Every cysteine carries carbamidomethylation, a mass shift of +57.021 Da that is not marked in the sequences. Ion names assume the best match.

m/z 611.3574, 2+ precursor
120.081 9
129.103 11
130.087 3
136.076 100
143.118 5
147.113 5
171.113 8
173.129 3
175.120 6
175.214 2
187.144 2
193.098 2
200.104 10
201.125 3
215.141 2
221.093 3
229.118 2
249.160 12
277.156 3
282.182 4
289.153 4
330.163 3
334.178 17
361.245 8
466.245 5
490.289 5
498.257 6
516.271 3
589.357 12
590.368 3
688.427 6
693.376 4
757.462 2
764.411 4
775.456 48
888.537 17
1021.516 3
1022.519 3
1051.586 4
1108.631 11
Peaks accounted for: none made
Hits: unknown
Precursor neutral mass: 1220.700 Da

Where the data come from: Cleavage enzyme: trypsin. MS instrument: Q Exactive HF.